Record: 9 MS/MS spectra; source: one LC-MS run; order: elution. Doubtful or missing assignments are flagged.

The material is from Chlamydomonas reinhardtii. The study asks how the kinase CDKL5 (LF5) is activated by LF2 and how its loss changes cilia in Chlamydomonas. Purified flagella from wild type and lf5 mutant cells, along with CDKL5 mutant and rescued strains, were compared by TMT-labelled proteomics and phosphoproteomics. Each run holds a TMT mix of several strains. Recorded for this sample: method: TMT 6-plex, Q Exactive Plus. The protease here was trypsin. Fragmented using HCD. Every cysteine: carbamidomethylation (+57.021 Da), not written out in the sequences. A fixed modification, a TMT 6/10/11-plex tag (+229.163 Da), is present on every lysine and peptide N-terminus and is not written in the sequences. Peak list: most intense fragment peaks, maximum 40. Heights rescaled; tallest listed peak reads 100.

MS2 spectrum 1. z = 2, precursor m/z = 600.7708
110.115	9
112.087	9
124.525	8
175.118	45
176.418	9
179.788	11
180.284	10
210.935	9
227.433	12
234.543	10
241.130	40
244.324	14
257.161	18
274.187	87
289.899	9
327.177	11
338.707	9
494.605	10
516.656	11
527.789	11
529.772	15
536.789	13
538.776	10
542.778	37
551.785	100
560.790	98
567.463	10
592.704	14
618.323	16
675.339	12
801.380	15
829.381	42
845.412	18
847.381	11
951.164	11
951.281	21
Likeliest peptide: not identified

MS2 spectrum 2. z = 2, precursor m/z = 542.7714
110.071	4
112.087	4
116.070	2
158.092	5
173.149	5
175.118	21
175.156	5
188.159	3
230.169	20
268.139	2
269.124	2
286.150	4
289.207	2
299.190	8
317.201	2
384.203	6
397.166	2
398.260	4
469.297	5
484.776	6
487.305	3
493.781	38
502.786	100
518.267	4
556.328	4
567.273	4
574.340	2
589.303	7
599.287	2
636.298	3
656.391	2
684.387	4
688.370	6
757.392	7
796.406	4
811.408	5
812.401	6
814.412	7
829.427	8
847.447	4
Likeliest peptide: S(ph)VASQQR
Probability: 98%
Monoisotopic mass: 1083.5277 Da
Precursor error: +0.5 ppm
Backbone bonds with an ion: 4 of 6
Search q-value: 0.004
Ion assignments:
precursor-H3PO4++: 493.781
y(1): 175.118
cleaved tag: 230.169
y(5): 589.303
y(6): 688.370
b(3)-H3PO4: 469.297
y(1)-NH3: 158.092
y(4): 518.267
y(2)-NH3: 286.150
b(5)-H3PO4: 684.387
b(4)-H3PO4: 556.328
b(3): 567.273
b(2)-H3PO4: 398.260
imm R-NH3: 112.087
b(4)-H2O: 636.298
b(1): 397.166

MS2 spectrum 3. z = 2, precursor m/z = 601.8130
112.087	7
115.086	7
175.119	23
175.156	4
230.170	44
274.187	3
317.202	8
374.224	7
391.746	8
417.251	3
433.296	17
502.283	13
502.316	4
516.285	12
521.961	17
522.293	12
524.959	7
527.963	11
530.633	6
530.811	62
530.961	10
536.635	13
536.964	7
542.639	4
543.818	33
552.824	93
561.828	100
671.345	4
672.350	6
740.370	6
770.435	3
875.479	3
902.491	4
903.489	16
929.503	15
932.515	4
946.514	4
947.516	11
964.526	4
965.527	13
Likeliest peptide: SGQTS(ph)GK
Probability: 35%
Ion assignments:
precursor-H3PO4++: 552.824
cleaved tag: 230.170
y(2): 433.296
b(3): 502.283
b(1): 317.202
b(2): 374.224
b(5)-H3PO4: 672.350
y(3)-H3PO4: 502.316

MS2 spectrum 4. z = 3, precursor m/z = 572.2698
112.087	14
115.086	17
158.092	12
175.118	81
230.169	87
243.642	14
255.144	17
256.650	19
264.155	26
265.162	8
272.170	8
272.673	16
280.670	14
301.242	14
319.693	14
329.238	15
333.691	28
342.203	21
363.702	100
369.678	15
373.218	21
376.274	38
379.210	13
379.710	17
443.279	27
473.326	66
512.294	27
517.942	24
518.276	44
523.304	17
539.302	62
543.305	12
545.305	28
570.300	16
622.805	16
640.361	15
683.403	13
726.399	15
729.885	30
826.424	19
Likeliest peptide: SARASAST(ph)DADTPR
Probability: 20%
Other candidates: SARASAS(ph)TDADTPR [15%]; SARAS(ph)ASTDADTPR [15%]
Too few site-determining ions to place the modification firmly.
Ion assignments (best match):
cleaved tag: 230.169
y(1): 175.118
y(3): 373.218
y(2)-NH3: 255.144
b(11)-H3PO4++: 622.805
b(3)++: 272.673
imm R-NH3: 112.087
y(1)-NH3: 158.092
y(2): 272.170

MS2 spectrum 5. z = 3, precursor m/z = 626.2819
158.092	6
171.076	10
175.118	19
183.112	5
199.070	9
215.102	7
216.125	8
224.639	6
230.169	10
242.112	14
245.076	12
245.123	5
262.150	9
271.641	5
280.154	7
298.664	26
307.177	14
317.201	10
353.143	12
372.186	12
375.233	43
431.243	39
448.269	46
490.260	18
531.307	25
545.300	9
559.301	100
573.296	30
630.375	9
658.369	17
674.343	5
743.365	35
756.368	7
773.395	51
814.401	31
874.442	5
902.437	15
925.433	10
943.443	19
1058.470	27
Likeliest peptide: no peptide assigned

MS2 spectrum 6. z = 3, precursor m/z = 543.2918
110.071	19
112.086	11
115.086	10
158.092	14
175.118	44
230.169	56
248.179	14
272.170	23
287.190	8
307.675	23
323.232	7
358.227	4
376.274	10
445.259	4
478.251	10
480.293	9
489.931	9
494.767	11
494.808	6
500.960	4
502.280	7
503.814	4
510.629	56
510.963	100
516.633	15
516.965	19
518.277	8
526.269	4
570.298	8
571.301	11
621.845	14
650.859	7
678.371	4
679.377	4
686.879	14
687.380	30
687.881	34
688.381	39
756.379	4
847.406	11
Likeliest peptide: GASGS(ph)AGGEKLR
Probability: 95%
Monoisotopic mass: 1626.8496 Da
Precursor error: +2.4 ppm
Backbone bonds with an ion: 7 of 11
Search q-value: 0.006
Protein: Uncharacterized protein (CHLRE_06g310400v5, A0A2K3DRS7)
Taxon: Chlamydomonas reinhardtii
Ion assignments:
precursor-H3PO4+++ isotope: 510.963
precursor-H3PO4+++: 510.629
cleaved tag: 230.169
y(1): 175.118
y(1)-NH3: 158.092
b(10)-H3PO4++: 621.845
imm R-NH3: 112.086
b(5)-H3PO4: 571.301
y(7)++: 480.293
b(1): 287.190
y(3)++: 323.232
b(4): 502.280
b(2): 358.227
b(3): 445.259
b(8)-H3PO4: 756.379

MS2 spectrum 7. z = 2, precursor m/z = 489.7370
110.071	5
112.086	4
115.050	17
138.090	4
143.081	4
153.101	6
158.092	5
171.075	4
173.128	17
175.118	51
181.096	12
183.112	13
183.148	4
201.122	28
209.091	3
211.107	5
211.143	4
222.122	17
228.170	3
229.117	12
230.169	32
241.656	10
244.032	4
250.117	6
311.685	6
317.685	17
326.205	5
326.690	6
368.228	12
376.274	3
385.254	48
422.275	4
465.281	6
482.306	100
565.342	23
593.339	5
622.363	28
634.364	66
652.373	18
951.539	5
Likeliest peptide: unknown

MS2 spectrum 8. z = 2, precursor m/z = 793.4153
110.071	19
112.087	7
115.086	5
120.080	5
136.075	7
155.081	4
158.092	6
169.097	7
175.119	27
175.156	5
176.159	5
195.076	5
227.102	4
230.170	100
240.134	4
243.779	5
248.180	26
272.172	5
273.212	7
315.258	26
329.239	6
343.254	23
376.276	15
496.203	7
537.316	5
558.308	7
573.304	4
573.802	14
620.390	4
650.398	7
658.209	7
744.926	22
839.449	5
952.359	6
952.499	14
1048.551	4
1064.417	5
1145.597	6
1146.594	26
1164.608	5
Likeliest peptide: no peptide assigned

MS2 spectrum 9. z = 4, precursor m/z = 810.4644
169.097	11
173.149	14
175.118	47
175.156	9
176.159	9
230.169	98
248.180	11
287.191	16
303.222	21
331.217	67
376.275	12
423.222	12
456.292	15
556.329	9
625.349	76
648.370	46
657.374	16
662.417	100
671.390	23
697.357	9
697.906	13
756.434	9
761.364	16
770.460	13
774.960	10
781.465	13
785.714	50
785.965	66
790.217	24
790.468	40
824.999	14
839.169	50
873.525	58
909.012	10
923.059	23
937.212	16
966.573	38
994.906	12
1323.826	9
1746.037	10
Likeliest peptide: not identified